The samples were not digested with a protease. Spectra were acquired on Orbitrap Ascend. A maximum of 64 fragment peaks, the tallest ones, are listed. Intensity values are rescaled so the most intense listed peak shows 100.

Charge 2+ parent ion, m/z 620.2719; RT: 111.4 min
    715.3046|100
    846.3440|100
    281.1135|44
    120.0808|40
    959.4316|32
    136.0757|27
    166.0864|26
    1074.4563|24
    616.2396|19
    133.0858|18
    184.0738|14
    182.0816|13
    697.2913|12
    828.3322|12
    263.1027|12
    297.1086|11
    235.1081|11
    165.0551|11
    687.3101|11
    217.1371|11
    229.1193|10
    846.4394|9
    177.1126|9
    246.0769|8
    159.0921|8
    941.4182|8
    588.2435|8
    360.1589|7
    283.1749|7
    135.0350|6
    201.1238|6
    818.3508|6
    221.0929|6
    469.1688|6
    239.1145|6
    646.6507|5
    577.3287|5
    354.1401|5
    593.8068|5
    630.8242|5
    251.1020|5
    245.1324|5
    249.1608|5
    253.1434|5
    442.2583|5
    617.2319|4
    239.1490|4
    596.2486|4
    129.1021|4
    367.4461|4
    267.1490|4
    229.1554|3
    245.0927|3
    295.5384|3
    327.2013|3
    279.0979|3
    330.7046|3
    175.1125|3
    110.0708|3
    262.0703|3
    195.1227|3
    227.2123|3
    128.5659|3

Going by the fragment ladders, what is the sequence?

The precursor sits at m/z 620.2719 with charge 2+, so the neutral mass is 1238.529 Da.

Take a proton (1.007) as the start and read the b series from the N-terminus:
b2 239.1145: +238.1072 = tentatively H + T, order unknown
b3 354.1401: +115.0256 = D
b4 469.1688: +115.0287 = D
b5 616.2396: +147.0708 = F
b6 715.3046: +99.0650 = V
b7 846.3440: +131.0394 = M
b8 959.4316: +113.0876 = L/I
b9 1074.4563: +115.0247 = D
Last b ion to MH+ minus water: 147.07 = F

Reading, N- to C-terminus: <gap 238.1072>DDFVMLDF (unresolved stretches are given as masses). Mass does not tell L from I, so L stands for either.

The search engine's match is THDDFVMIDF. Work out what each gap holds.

Gap 238.1072 -> TH (238.107)
The peptide's calculated mass is 1238.528 Da.

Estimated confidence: secure
Annotation: 166.0864 is y1+ | 281.1135 is y2+ | 239.1145 is b2+ | 354.1401 is b3+ | 469.1688 is b4+ | 616.2396 is b5+ | 715.3046 is b6+ | 846.3440 is b7+ | 959.4316 is b8+ | 1074.4563 is b9+ | 263.1027 is y2-H2O+ | 697.2913 is b6-H2O+ | 828.3322 is b7-H2O+ | 941.4182 is b8-H2O+ | 588.2435 is a5+ | 687.3101 is a6+ | 818.3508 is a7+ | 201.1238 is ID-CO internal | 217.1371 is MI-CO internal | 229.1193 is ID internal | 245.1324 is MI internal | 360.1589 is MID internal | 110.0708 is immonium H | 120.0808 is immonium F